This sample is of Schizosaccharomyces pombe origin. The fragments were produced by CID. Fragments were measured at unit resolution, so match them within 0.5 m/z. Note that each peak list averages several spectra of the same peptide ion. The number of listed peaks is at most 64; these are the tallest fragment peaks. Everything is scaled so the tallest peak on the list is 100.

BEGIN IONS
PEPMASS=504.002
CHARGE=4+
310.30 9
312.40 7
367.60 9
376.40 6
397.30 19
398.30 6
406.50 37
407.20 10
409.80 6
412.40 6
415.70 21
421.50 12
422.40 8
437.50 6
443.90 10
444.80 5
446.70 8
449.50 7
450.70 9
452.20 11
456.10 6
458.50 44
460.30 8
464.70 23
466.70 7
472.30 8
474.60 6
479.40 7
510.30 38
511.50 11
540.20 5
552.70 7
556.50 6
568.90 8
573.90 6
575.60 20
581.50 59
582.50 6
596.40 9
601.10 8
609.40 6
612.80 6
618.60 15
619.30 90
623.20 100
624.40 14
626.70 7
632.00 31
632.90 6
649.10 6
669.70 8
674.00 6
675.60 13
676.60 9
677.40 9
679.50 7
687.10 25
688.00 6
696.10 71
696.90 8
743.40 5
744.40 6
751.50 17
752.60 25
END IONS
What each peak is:
| m/z | ion |
|---|---|
| 310.30 | y2 |
| 397.30 | y3 |
| 510.30 | y4 |
| 751.50 | y6 |
| 581.50 | b10 2+ |
| 632.00 | b11 2+ |
| 696.10 | b12 2+ |
| 752.60 | b13 2+ |
| 568.90 | y10 2+ or b15 3+ |
| 398.30 | y3 isotope |
Best match: M[+15.9949]FDRHSSLNGTQIISYK
ID confidence: 99%
Other candidates: none in contention
Modifications: oxidation on M1
Chemical formula: C87H137N25O28S
Calculated monoisotopic mass: 2011.9786 Da
Bonds covered: 6 of 16
Protein: Probable clathrin heavy chain (chc1, Q10161)
Position in protein: 140-156
Organism: Schizosaccharomyces pombe